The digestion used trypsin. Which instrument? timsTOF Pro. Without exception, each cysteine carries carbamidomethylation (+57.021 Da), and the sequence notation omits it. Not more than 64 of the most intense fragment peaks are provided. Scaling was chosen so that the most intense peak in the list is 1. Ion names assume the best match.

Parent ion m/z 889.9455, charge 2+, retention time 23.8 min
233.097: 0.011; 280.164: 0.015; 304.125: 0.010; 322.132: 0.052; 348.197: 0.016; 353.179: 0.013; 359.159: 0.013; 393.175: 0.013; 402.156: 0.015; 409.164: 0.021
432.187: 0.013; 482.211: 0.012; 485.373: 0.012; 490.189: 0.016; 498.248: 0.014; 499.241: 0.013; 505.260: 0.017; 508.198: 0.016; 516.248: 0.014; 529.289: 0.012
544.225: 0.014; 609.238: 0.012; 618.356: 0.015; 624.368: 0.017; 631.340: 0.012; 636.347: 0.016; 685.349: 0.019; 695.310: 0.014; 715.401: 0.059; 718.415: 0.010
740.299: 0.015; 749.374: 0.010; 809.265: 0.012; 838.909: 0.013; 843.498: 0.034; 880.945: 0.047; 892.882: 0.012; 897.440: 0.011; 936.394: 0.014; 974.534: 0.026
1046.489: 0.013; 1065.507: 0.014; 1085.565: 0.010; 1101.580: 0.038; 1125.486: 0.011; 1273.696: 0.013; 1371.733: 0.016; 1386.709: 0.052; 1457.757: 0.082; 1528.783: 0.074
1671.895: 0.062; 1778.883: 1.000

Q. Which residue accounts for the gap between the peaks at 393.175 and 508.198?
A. The interval measures 115.023 and matches asparagine (N) with deamidation, residue mass 115.027.

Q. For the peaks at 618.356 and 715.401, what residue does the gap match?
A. Delta = 97.045; match: proline (P) (residue mass 97.053).

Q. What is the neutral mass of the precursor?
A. 1777.876 Da, from (m/z − 1.00728) × 2.

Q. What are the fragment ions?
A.
| m/z | ion |
|---|---|
| 505.260 | y5 |
| 618.356 | y6 |
| 715.401 | y7 |
| 843.498 | y8 |
| 1101.580 | y10 |
| 636.347 | y12(2+) |
| 1386.709 | y13 |
| 1457.757 | y14 |
| 1528.783 | y15 |
| 393.175 | b4 |
| 508.198 | b5 |
| 936.394 | b9 |
| 685.349 | y13-NH3(2+) |
| 304.125 | b3-H2O |
| 490.189 | b5-H2O |
| 1046.489 | b10-H2O |
| 880.945 | precursor-H2O(2+) |
| 1778.883 | precursor |
| 359.159 | SAEA internal |

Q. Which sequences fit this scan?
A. YSAAN[+0.9840]GIEEKPISAEAK - almost certain